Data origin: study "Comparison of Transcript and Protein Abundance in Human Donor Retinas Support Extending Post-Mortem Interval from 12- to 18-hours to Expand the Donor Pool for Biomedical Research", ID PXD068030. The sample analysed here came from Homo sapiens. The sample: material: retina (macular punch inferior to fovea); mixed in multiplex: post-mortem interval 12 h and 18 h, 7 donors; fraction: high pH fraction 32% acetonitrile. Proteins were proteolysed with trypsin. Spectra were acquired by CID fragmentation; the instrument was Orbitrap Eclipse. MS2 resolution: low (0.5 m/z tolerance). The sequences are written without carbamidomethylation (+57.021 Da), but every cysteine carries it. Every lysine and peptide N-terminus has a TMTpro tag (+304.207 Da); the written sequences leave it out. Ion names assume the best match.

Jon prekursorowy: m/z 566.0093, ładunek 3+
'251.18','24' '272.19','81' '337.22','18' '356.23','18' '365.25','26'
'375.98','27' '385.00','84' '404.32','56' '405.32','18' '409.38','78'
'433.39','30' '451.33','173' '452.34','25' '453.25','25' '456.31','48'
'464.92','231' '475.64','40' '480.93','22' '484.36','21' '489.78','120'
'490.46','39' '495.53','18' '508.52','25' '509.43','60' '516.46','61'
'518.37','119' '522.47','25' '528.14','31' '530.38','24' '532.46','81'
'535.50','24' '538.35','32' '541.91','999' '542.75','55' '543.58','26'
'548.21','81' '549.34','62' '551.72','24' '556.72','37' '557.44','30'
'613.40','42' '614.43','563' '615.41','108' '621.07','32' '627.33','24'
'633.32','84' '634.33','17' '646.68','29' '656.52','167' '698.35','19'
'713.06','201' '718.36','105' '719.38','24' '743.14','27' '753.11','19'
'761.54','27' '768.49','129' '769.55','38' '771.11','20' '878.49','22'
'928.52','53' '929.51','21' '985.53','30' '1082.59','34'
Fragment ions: 272.19 y2 | 456.31 y4 | 718.36 y6 | 928.52 y8 | 464.92 y8^2+ | 985.53 y9 | 1082.59 y10 | 541.91 y10^2+ | 404.32 b1 | 614.43 b3 | 768.49 b5 | 385.00 b5^2+ | 433.39 b6^2+ | 489.78 b7^2+ | 656.52 b10^2+ | 713.06 b11^2+ | 761.54 b12^2+ | 405.32 b1 isotope | 615.41 b3 isotope | 719.38 y6 isotope | 769.55 b5 isotope | 929.51 y8 isotope
Putative peptide: VPLPGPLFDALPR [99%]
Mods: only the fixed ones
Calculated mass: 1695.0044 Da
Bond coverage: 10 of 12
Species: Homo sapiens
Measured neutral mass: 1695.006 Da